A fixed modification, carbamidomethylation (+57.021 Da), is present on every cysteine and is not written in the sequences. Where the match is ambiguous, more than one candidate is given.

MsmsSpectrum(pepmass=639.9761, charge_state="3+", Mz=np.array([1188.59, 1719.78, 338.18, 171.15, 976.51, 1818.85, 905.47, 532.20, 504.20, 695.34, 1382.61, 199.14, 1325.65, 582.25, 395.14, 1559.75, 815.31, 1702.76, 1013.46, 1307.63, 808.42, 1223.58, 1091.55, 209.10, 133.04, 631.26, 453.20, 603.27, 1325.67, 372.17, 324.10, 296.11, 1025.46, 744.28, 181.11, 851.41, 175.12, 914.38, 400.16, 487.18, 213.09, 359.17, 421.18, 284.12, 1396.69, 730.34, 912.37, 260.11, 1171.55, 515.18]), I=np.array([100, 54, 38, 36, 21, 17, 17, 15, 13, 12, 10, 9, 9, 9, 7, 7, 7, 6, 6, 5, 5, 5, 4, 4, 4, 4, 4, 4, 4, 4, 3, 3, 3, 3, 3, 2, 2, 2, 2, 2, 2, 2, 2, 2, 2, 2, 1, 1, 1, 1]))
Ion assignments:
  175.12 y1
  338.18 y2
  453.20 y3
  582.25 y4
  695.34 y5
  808.42 y6
  905.47 y7
  976.51 y8
  1091.55 y9
  1188.59 y10
  1325.65 y11
  1396.69 y12
  1559.75 y13
  1719.78 y14
  1818.85 y15
  199.14 b2
  359.17 b3
  730.34 b6
  1013.46 b9
  1223.58 b11
  1307.63 y11-H2O
  1702.76 y14-NH3
  171.15 a2
  181.11 int AH-CO
  209.10 int AH
  213.09 int PD
  260.11 int VC
  284.12 int PDA
  296.11 int CY-CO
  324.10 int CY
  372.17 int YAH
  395.14 int CYA
  421.18 int AHPD
  532.20 int CYAH
  133.04 imm. C(cam)
Best hit: VVCYAHPDAPLIEDYR
Estimated probability: 0.99
Mods: only the fixed ones
Elemental formula: C86H128N22O26S
Calculated monoisotopic mass: 1916.9091 Da
Precursor mass error: -1.4 ppm
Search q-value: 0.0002
Observed mass: 1916.906 Da
Stretches of unproven order: none

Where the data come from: The study covers Spodoptera frugiperda and Trichoplusia ni. Proteolysis was carried out with trypsin. These are deconvoluted peaks, so an ion of higher charge, the precursor included, can appear at its 1+ m/z.